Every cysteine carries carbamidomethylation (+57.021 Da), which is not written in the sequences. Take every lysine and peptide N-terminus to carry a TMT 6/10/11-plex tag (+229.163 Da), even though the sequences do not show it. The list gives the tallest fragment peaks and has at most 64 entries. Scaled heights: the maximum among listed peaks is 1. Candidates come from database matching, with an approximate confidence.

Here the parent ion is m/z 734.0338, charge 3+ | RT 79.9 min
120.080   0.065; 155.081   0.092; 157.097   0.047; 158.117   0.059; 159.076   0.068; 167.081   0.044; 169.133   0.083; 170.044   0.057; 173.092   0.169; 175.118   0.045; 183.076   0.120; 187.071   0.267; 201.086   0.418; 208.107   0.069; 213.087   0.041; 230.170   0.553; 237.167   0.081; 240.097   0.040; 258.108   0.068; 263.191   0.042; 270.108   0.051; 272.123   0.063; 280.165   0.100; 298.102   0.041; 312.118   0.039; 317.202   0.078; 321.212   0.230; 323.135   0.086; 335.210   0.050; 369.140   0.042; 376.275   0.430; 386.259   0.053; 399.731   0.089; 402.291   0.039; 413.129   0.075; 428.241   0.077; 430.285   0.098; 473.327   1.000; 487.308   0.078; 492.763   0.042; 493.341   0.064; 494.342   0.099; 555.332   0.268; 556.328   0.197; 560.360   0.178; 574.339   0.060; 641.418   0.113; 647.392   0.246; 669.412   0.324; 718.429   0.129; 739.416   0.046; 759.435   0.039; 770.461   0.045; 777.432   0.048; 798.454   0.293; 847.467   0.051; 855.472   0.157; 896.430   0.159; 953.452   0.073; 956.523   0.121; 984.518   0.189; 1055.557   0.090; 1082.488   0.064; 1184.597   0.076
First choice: SLGS[+79.9663]LEGEAEAEASSPK (near certain)
Modified residues: phosphorylation on S4; Molecular formula: C84[13C]8H153N20[15N]2O37P; Monoisotopic mass: 2199.0714 Da; Mass error: +3.7 ppm; Bonds covered: 12 of 16; Protein match: Neuroblast differentiation-associated protein AHNAK (AHNAK, Q09666); Taxon: Homo sapiens; Neutral mass: 2199.080 Da; Residues the ladder does not order: S4-E6, A9-A11
Peak assignments: int(AS) (159.08) | int(EA-CO) (173.09) | int(EA-H2O) (183.08) | int(EG) (187.07) | int(EA) (201.09) | tag ion (230.17) | y2 2+ (237.17) | int(GEA-H2O) (240.10) | int(GEA) (258.11) | int(AEA) (272.12) | b1 (317.20) | y1 (376.28) | a2 (402.29) | b2 (430.29) | y2 (473.33) | b3 (487.31) | b4-H3PO4 (556.33) | y3 (560.36) | y4 (647.39) | b5-H3PO4 (669.41) | y5 (718.43) | b6-H3PO4 (798.45) | y6 (847.47) | b7-H3PO4 (855.47) | b6 (896.43) | b7 (953.45) | b8-H3PO4 (984.52) | b9-H3PO4 (1055.56) | b8 (1082.49) | b10-H3PO4 (1184.60)

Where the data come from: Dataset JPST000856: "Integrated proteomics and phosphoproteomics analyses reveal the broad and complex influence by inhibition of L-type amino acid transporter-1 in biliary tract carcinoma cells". Sample from Homo sapiens. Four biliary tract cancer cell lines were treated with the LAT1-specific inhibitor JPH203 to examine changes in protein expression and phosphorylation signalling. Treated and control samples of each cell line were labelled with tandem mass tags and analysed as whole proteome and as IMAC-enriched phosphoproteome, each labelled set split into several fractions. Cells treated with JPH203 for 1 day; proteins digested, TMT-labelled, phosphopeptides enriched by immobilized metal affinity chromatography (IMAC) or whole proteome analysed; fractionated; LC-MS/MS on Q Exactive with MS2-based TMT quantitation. Digested with trypsin. Acquisition was done on Q Exactive.